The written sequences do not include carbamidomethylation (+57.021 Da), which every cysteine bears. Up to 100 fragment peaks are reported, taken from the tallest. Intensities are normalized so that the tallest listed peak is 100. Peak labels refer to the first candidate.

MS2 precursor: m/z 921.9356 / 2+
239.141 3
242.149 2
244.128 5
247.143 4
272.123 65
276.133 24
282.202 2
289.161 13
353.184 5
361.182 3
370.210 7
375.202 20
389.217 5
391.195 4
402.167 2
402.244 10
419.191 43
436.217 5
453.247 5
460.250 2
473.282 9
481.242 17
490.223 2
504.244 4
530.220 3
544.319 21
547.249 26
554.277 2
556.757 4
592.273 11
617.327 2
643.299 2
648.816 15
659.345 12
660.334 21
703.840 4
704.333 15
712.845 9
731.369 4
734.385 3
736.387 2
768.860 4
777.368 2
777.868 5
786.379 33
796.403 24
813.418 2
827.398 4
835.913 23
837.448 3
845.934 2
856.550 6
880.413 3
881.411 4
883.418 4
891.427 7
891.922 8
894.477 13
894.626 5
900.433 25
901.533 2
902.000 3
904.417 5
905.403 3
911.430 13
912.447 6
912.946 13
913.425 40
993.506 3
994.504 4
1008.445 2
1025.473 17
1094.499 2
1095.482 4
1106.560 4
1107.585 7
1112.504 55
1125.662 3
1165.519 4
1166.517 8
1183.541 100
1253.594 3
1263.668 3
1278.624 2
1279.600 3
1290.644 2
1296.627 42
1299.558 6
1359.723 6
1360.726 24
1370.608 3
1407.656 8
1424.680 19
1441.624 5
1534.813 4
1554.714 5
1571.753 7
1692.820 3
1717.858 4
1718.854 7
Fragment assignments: 289.161 = y2, 402.244 = y3, 473.282 = y4, 544.319 = y5, 659.345 = y6, 796.403 = y7, 911.430 = y8, 1025.473 = y9, 1112.504 = y10, 556.757 = y10^2, 1183.541 = y11, 592.273 = y11^2, 1296.627 = y12, 648.816 = y12^2, 1424.680 = y13, 712.845 = y13^2, 1571.753 = y14, 786.379 = y14^2, 835.913 = y15^2, 272.123 = b2, 419.191 = b3, 547.249 = b4, 660.334 = b5, 731.369 = b6, 1299.558 = b11, 1441.624 = b13, 1554.714 = b14, 777.868 = b14^2, 1008.445 = y9-17, 1094.499 = y10-18, 1095.482 = y10-17, 1278.624 = y12-18, 1279.600 = y12-17, 1407.656 = y13-17, 703.840 = y13-18^2, 704.333 = y13-17^2, 777.368 = y14-18^2, 827.398 = y15-17^2, 530.220 = b4-17, 1166.517 = b10-18, 768.860 = b14-18^2, 244.128 = a2, 391.195 = a3, 913.425 = p-17^2, 242.149 = internal QI, 247.143 = internal VF, 276.133 = internal FQ, 370.210 = internal AAIN, 375.202 = internal VFQ, 389.217 = internal FQI
Top candidate: [Carbamyl]-EVFQIASNDHDAAINR - confident, 99%
Elemental formula: C77H119N25O28
Calculated mass: 1841.8656 Da
Explained intensity: 75%
Cleavages seen: 14 of 15
Species: Homo sapiens
Measured neutral mass: 1841.857 Da

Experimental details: The sample under study is from Homo sapiens. Sample details: strain: BT-474; material: cultured breast cancer cells; extract: full proteome, hydrophilic strong anion exchange fractionation; fraction: 13. enzyme=trypsin. Peptide fragmentation: HCD.